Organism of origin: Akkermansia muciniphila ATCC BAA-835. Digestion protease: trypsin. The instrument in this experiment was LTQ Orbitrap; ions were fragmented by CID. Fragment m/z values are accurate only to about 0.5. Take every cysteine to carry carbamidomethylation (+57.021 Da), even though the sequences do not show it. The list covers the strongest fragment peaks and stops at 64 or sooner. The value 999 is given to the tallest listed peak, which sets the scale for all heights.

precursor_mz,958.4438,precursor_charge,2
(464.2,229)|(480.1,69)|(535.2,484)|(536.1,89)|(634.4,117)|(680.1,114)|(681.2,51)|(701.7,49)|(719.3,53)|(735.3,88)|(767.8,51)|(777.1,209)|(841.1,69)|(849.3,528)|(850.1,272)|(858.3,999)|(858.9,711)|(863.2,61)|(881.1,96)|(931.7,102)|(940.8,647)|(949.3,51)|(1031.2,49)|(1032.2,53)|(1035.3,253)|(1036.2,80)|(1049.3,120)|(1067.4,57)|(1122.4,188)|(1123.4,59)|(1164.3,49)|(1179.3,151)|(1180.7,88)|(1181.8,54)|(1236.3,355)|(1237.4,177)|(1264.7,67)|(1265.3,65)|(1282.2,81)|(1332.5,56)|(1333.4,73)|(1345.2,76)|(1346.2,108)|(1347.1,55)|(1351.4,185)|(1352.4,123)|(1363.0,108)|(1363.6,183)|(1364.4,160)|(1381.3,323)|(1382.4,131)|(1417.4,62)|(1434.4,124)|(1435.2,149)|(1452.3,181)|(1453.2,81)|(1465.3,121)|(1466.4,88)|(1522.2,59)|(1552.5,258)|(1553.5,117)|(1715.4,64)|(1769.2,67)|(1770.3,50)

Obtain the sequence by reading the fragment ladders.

Converting the precursor at m/z 958.4438 (2+) to neutral mass gives 1914.873 Da.

Starting from water plus a proton (19.018), the y series reads from the C-terminus:
y ion 464.2: +445.2 = an unresolved gap
y ion 535.2: +71.0 = A
y ion 735.3: +200.1 = possibly A + E, or L/I + S, or T + V (order not shown)
y ion 849.3: +114.0 = N
y ion 1035.3: +186.0 = W
y ion 1122.4: +87.1 = S
y ion 1179.3: +56.9 = G
y ion 1236.3: +57.0 = G
y ion 1351.4: +115.1 = D
y ion 1465.3: +113.9 = N
y ion 1552.5: +87.2 = S
y ion 1715.4: +162.9 = Y
From the final y ion to the whole peptide (MH+): 200.5 = possibly A + E, or L/I + S, or T + V (order not shown)

Reading from the N-terminal end, the b series starts at a proton (1.007):
b ion 680.1: +679.1 = an unresolved gap
b ion 881.1: +201.0 = possibly N + S (order not shown)
b ion 1067.4: +186.3 = W
b ion 1282.2: +214.8 = possibly K/Q + S, or N + T (order not shown)
b ion 1381.3: +99.1 = V
b ion 1452.3: +71.0 = A
Taking water and the last b ion from MH+ leaves 445.6 = an unresolved gap

Between the cleavages of b 1282.2 and y 735.3, by the precursor mass: 100.6 = T

These singly charged ions give only part of the sequence: [200.5]YSNDGGSWNTVA[445.2].

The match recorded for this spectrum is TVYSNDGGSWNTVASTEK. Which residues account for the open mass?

200.5: TV, 200.116 by calculation
445.2: STEK, 445.217 by calculation
Calculated mass 1914.860 Da; observed 1914.873 Da.

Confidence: 99%
Identified fragments: 858.3: y16++, 849.3: y8+, 535.2: y5+, 1236.3: y12+, 1381.3: b13+, 1552.5: y15+, 1035.3: y9+, 464.2: y4+, 777.1: b8-NH3+, 1122.4: y10+, 1351.4: y13+, 1452.3: b14+, 1237.4: y12+ 13C, 1364.4: b13-NH3+, 1179.3: y11+, 1382.4: b13+ 13C, 1434.4: b14-H2O+, 1352.4: y13+ 13C, 1465.3: y14+, 1049.3: b10-H2O+, 1553.5: y15+ 13C, 680.1: b6+, 881.1: b9+, 536.1: y5+ 13C, 1466.4: y14+ 13C, 735.3: y7+, 1453.2: b14+ 13C, 1282.2: b12+, 1036.2: y9+ 13C, 1333.4: y13-H2O+, 1265.3: b12-NH3+, 1715.4: y16+, 863.2: b9-H2O+, 1123.4: y10+ 13C, 1067.4: b10+, 681.2: b6+ 13C, 767.8: y15-H2O++, 949.3: parent-H2O++, 1164.3: b11-NH3+